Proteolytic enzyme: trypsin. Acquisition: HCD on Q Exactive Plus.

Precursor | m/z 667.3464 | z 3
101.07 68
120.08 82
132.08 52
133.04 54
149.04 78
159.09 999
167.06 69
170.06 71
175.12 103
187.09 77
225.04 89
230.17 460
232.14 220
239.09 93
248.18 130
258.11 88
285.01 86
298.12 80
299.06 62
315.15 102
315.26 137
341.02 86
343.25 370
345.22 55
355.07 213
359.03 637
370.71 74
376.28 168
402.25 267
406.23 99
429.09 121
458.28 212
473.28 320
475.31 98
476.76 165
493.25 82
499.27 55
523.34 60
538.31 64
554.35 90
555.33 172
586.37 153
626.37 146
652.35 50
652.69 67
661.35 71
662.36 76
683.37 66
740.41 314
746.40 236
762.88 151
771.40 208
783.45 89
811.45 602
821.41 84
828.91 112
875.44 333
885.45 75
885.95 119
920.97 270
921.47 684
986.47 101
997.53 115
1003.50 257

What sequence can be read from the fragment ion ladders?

The 3+ precursor ion, m/z 667.3464, has neutral mass 1999.017 Da.

y series | from C-terminus | start H2O + H+ (19.018):
y1 175.12: +156.10 = R
y2 232.14: +57.02 = G
y3 345.22: +113.08 = L/I
y4 402.25: +57.03 = G
y5 473.28: +71.03 = A
y6 586.37: +113.09 = L/I
y7 746.40: +160.03 = C(+57.02)
y8 875.44: +129.04 = E
y9 1003.50: +128.06 = Q
Difference between MH+ and the last y ion: 996.52 = a gap, left open

From a start of one proton (1.007), the b ions read from the N-terminal end:
b1 343.25: +342.24 = L/I with the terminal +229.16
b3 555.33: +212.08 = a mass that would fit D + P
b4 626.37: +71.04 = A
b5 740.41: +114.04 = N
b6 811.45: +71.04 = A
b7 997.53: +186.08 = W

Combined: [TMT6plex]-L[212.08]ANAWQEC[Carbamidomethyl]LAGLGR. These steps give only the mass of each gap. Each L may be isoleucine.

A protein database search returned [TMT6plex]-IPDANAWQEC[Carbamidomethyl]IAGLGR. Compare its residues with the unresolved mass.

The gap of 212.08 is PD, calculated 212.080.
The whole peptide comes to 1999.015 Da, against 1999.017 measured.

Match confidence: 0.99
Interpreted peaks:
101.07	imm Q
133.04	imm C(cam)
159.09	imm W
175.12	y1
230.17	whole tag
232.14	y2
258.11	int(QE)
315.15	int(WQ)
315.26	a1
343.25	b1
345.22	y3
402.25	y4
473.28	y5
493.25	y9-H2O(2+)
555.33	b3
586.37	y6
626.37	b4
740.41	b5
746.40	y7
783.45	a6
811.45	b6
875.44	y8
986.47	y9-NH3
997.53	b7
1003.50	y9